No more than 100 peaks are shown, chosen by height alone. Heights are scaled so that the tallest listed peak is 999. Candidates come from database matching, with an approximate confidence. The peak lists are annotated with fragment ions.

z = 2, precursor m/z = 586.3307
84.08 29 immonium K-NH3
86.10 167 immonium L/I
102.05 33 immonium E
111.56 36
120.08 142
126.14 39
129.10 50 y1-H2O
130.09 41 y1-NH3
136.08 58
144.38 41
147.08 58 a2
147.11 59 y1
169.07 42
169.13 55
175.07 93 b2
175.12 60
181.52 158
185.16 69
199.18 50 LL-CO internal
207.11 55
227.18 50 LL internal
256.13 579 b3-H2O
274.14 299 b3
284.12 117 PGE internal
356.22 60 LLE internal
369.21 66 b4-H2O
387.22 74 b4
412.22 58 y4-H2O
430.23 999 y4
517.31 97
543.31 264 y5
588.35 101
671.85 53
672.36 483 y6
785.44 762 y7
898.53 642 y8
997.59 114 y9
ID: SSVLLELPGEK (99%)
Modified residues: none
Calculated monoisotopic mass: 1170.6496 Da
Precursor error: -2.4 ppm
Share of listed intensity explained: 84%
Bond coverage: 7 of 10
Order not fixed by the main ion series: P8-E10

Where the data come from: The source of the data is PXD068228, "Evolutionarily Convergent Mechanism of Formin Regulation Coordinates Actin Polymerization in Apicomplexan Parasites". The sample analysed here came from Toxoplasma gondii ME49. Bead-bound proteins boiled in reducing buffer, partly separated on 12% Bis-Tris gel, Coomassie-stained, excised, reduced, alkylated, trypsin-digested in gel; 2 h C18 nanoLC on Orbitrap Eclipse, data-dependent HCD MS2. Protein digestion was performed with trypsin. Which instrument? Orbitrap Eclipse.